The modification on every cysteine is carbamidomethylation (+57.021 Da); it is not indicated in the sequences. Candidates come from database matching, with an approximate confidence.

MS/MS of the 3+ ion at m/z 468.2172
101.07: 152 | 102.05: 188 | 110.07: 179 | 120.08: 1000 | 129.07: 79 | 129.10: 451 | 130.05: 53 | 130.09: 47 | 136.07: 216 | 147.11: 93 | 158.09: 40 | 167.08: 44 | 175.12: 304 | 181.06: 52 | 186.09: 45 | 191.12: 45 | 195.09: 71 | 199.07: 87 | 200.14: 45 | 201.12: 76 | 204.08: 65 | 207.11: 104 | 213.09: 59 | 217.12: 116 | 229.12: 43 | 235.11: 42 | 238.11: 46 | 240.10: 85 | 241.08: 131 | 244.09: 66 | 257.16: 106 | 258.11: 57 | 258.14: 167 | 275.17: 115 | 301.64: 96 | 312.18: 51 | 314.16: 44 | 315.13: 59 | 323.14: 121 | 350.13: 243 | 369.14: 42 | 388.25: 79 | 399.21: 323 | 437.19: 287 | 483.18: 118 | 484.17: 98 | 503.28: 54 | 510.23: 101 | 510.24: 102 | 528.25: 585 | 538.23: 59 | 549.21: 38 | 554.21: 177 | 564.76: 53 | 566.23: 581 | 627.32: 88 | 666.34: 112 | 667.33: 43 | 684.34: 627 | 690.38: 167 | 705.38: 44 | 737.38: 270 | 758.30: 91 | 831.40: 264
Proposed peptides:
1. QEQDAFGVESHR [0.99]
Mods: none
Chemical formula: C58H87N19O22
Theoretical neutral mass: 1401.6273 Da
Precursor error: +1.8 ppm
Share of listed intensity explained: 52%
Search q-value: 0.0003
Peak annotations:
* 101.07 = a(1)
* 102.05 = imm(E)
* 110.07 = imm(H)
* 120.08 = imm(F)
* 158.09 = y(1)-NH3
* 175.12 = y(1)
* 201.12 = internal VE-CO
* 229.12 = internal VE
* 240.10 = b(2)-H2O
* 241.08 = b(2)-NH3
* 244.09 = internal QD
* 258.11 = b(2)
* 312.18 = y(2)
* 314.16 = y(5)^2
* 315.13 = internal QDA
* 369.14 = b(3)-NH3
* 399.21 = y(3)
* 483.18 = b(4)-H2O
* 510.24 = y(4)-H2O
* 528.25 = y(4)
* 554.21 = b(5)-H2O
* 564.76 = y(10)-NH3^2
* 627.32 = y(5)
* 684.34 = y(6)
* 758.30 = b(7)-H2O
* 831.40 = y(7)

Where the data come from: The digest was prepared with trypsin. The peptides were measured on Q Exactive. Peaks come from MaxQuant's processed lists, in which most multiply charged fragments are given as 1+.